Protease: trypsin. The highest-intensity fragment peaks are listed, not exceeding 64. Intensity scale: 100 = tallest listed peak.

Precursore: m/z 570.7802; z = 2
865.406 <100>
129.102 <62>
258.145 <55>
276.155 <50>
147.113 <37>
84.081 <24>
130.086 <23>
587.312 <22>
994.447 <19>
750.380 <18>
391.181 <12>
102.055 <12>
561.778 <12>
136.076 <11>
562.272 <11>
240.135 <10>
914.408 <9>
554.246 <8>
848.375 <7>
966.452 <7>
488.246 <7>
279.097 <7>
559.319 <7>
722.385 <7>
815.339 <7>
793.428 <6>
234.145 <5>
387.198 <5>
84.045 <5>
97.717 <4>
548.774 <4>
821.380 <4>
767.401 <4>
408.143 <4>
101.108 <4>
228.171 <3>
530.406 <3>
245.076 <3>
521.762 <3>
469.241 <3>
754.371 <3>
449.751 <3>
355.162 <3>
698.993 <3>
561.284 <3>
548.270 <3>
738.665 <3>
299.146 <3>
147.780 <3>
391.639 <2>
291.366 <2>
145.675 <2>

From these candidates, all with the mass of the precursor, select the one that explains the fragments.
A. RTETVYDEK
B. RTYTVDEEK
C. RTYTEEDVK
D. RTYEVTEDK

Answer: A
Matched fragment ions of the b and y series: 10 for A, 4 for B, 2 for C and 4 for D.

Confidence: 0.99
Explained peaks: {"84.045": "immonium E-H2O", "84.081": "immonium K-NH3", "101.108": "immonium K", "102.055": "immonium E", "129.102": "y1-H2O+", "130.086": "y1-NH3+", "136.076": "immonium Y", "147.113": "y1+", "245.076": "int DE", "258.145": "y2-H2O+", "276.155": "y2+", "279.097": "int YD", "387.198": "b3+", "391.181": "y3+", "408.143": "int YDE", "488.246": "b4+", "554.246": "y4+", "559.319": "a5+", "561.778": "precursor-H2O++", "562.272": "precursor-NH3++", "587.312": "b5+", "722.385": "a6+", "750.380": "b6+", "848.375": "b7-NH3+", "865.406": "b7+", "966.452": "a8+", "994.447": "b8+"}